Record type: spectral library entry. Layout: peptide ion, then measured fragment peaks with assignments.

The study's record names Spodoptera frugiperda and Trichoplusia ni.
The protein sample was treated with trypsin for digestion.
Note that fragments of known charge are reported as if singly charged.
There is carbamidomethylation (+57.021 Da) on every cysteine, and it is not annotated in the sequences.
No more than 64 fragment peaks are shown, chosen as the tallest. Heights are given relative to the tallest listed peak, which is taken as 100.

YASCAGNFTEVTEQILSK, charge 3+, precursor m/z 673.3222
120.081=14 Imm-F
129.102=3 y1-H2O
130.086=2 y1-NH3
136.076=13 Imm-Y
147.112=3 y1
152.575=1
154.533=1
183.113=2 internal VT-H2O
197.187=1
199.180=9 internal IL-CO
201.123=2 internal VT
203.103=2 internal TE-CO
207.113=11 a2
213.086=2 internal TE-H2O
227.176=26 internal IL
228.099=2
229.083=1
231.097=3 internal TE
233.129=2
234.145=10 y2
235.107=7 b2
240.098=3 internal EQ-H2O
248.072=3 internal SC
258.109=2 internal EQ
261.123=5
272.173=2
319.107=2 internal ASC
330.168=1 internal TEV
347.230=11 y3
359.157=10 internal TEQ
432.236=8
441.201=2
459.209=1 internal EVTE
460.311=3 y4
465.180=2
472.240=3 internal TEQI
504.207=3
560.803=2
571.341=3 y5-NH3
588.373=6 y5
648.317=5
660.350=6
717.416=16 y6
724.274=5 b7
734.371=5
741.374=2
761.397=6
773.440=2
818.461=39 y7
844.472=5
871.336=5 b8
917.525=16 y8
924.458=7
954.379=7 b9-H2O
955.369=2 b9-NH3
970.457=2
991.530=5
1021.516=100
1046.572=15 y9
1084.398=2 b10-NH3
1101.438=2 b10
1120.587=6
1147.624=10 y10
1989.922=3
Probability: 0.90
Competing matches: YASCAGNFTEVTEQLLSK (prob. 0.05)